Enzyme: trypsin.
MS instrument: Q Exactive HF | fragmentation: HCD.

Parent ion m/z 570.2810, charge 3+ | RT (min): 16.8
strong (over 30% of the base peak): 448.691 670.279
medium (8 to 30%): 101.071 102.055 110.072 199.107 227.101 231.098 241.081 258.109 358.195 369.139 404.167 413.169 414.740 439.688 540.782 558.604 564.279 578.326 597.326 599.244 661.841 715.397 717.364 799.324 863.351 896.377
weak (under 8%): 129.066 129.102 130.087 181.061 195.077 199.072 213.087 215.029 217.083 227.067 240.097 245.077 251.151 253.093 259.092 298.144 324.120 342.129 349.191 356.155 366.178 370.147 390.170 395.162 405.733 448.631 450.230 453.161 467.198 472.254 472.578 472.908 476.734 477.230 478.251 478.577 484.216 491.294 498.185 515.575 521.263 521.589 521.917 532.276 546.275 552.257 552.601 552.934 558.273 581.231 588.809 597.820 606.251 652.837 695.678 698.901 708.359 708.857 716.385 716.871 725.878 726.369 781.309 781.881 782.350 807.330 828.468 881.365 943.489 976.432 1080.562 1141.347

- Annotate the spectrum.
  immonium Q 101.071, a(1) 102.055, immonium H 110.072, y(1)-H2O 129.102, y(1)-NH3 130.087, a(2) 231.098, b(2)-H2O 241.081, b(2) 259.092, y(6)-H2O^2 349.191, y(6)^2 358.195, internal LHD 366.178, b(3)-H2O 369.139, y(7)-H2O^2 405.733, y(7)^2 414.740, y(8)^2 472.254, y(4) 491.294, b(4)-H2O 498.185, y(9)-NH3^2 532.276, y(9)^2 540.782, prec-H2O^3 564.279, y(5) 578.326, y(10)-NH3^2 588.809, y(10)^2 597.326, y(11)-H2O^2 652.837, y(11)^2 661.841, y(6) 715.397, y(12)-H2O^2 716.871, y(12)-NH3^2 717.364, y(12)^2 725.878, y(13)-NH3^2 781.881, y(7) 828.468, b(7)-H2O 863.351, b(7) 881.365, y(8) 943.489, b(8)-H2O 976.432, y(9) 1080.562

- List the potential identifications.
  EEQELHDIHSTRSK [0.99]

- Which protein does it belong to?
  Neuronal membrane glycoprotein M6-a (Gpm6a, P35802), residues 258 to 271.